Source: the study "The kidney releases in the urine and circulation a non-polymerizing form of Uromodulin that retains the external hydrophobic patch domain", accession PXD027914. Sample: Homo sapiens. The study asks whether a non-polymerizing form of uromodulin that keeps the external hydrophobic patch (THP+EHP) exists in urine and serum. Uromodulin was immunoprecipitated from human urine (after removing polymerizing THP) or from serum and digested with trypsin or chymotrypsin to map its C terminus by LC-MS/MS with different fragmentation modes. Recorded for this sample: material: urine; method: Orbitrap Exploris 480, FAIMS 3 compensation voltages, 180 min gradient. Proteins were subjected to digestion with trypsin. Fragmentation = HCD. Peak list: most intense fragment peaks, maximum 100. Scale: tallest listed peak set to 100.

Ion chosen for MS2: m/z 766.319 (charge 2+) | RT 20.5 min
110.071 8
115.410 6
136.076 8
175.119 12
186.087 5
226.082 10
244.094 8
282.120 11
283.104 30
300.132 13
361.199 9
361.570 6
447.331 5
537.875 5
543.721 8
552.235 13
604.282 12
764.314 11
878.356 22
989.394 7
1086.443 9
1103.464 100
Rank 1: ENGQPQNC(cam)GGQ(deam)WR - 95%
Modifications: carbamidomethylation on C8 and deamidation on Q11
Precursor neutral mass: 1530.623 Da
Ion assignments: {"175.12": "y1", "361.20": "y2", "604.28": "y5", "764.31": "y6", "878.36": "y7", "1103.46": "y9", "552.24": "y9 2+", "244.09": "b2", "989.39": "y8-NH3", "1086.44": "y9-NH3", "543.72": "y9-NH3 2+", "226.08": "b2-H2O", "283.10": "b3-H2O", "186.09": "internal GQ", "300.13": "internal NGQ"}